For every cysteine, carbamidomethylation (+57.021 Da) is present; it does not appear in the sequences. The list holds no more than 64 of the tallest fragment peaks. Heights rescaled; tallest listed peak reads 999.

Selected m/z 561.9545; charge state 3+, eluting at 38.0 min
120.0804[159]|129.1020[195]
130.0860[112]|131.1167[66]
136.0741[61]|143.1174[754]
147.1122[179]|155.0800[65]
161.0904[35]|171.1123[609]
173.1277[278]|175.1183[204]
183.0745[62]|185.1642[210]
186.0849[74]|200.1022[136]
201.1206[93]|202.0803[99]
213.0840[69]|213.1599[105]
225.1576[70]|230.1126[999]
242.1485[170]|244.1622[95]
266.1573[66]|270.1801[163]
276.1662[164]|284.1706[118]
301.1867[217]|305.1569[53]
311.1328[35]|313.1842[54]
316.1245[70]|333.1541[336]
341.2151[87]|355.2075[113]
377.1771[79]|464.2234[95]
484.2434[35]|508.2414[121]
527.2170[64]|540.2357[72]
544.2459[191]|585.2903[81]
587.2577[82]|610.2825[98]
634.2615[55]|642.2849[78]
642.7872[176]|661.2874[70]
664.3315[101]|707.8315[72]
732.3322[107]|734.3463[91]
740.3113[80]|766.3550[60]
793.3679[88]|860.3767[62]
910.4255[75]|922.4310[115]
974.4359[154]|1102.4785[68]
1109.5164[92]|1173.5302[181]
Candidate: AVVLQAQNQM[+15.9949]TEAHK
Probability correct: 99%
Other contenders: none found
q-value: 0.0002
From protein: Anaphase-promoting complex subunit 5 (Anapc5, Q8BTZ4)
Measured neutral mass: 1682.842 Da
Stretches of unproven order: A1-V2, L4-Q5
Fragment matches:
147.1122 y1
284.1706 y2
355.2075 y3
484.2434 y4
585.2903 y5
732.3322 y6
860.3767 y7
974.4359 y8
1102.4785 y9
1173.5302 y10
707.8315 y12²⁺
171.1123 b2
270.1801 b3
129.1020 y1-H2O
130.0860 y1-NH3
642.2849 y11-H2O²⁺
642.7872 y11-NH3²⁺
143.1174 a2
313.1842 LQA internal
341.2151 VLQ internal

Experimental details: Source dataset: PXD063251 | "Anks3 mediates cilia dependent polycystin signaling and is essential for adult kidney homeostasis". In terms of species, the sample is from Mus musculus. Conditions of this sample: strain: Pkd1 flox/flox; Pax8rtTA; TetOCre; material: primary kidney cell culture; extract: anti-Anks3 immunoprecipitate, 75 kDa gel band. Digestion protease: trypsin. Analysis was carried out on Q Exactive Plus.